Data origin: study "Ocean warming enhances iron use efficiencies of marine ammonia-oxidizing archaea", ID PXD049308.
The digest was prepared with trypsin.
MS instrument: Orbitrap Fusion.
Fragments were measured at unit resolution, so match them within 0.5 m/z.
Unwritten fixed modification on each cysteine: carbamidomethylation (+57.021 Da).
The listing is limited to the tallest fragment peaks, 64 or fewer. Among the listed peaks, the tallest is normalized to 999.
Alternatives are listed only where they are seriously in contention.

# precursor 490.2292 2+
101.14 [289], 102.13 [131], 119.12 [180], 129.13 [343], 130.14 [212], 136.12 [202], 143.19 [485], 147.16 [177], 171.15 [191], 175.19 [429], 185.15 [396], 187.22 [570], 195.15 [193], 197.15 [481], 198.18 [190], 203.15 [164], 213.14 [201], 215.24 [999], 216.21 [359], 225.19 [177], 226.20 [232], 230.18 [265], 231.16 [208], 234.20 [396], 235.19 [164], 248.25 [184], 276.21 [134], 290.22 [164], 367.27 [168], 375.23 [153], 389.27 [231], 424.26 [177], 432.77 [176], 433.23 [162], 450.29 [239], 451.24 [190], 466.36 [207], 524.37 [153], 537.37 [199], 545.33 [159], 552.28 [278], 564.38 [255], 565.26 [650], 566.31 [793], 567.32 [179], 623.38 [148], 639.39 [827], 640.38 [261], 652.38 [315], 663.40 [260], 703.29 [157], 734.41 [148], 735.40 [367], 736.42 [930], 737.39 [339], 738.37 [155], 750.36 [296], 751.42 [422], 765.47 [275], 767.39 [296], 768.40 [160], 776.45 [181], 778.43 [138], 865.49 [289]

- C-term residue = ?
  It is arginine (R).

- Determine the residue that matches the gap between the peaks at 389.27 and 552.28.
  The residue matching the gap of 163.01 is tyrosine (Y), residue mass 163.06.

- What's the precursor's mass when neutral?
  Neutral mass = 2 × (m/z − 1.00728) = 978.444 Da.

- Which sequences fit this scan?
  DPQSYVDR
ID confidence: high
Other candidates: none

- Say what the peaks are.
  136.12 Y immonium | 175.19 y1 | 185.15 a2 | 195.15 b2-H2O | 213.14 b2 | 290.22 y2 | 389.27 y3 | 432.77 y7++ | 552.28 y4 | 639.39 y5 | 640.38 y5 isotope | 750.36 y6-NH3 | 767.39 y6 | 768.40 y6 isotope

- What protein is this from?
  Ig family protein (Nmar_0231, A9A2Z9), residues 266 to 273.

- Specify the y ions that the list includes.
  y1, y2, y3, y4, y5, y6 and y7.

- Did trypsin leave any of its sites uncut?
  There are none.

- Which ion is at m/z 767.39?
  That peak, m/z 767.39, is y6: the last 6 residues (QSYVDR), charge 1+.